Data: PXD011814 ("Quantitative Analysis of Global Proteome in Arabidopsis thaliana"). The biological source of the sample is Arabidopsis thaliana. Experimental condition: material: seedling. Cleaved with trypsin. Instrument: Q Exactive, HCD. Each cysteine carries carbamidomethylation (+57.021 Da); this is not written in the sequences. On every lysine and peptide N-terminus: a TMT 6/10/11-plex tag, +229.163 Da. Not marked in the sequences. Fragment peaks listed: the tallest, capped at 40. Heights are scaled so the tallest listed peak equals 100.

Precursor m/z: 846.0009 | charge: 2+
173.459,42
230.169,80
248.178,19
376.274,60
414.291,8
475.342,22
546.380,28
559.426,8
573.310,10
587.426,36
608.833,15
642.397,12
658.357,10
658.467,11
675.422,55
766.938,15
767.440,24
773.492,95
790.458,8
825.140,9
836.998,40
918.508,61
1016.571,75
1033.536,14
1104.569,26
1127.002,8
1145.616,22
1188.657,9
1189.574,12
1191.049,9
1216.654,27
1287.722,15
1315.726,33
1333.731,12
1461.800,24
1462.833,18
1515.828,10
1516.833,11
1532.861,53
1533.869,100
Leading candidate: KADAGDEAVK (very high)
PTMs: only the fixed ones | Theoretical neutral mass: 1689.9870 Da | Precursor error: +0.2 ppm | Backbone bonds with an ion: 8 of 9 | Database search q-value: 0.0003 | Precursor neutral mass: 1689.987 Da
Peaks accounted for:
  230.169 tag ion
  376.274 y1
  475.342 y2
  546.380 y3
  559.426 a1
  573.310 b7^2+
  587.426 b1
  608.833 b8^2+
  658.357 b9^2+
  658.467 b2
  675.422 y4
  773.492 b3
  790.458 y5
  836.998 parent-H2O^2+
  918.508 y7
  1016.571 b6
  1033.536 y8
  1104.569 y9
  1145.616 b7
  1188.657 a8
  1216.654 b8
  1287.722 a9
  1315.726 b9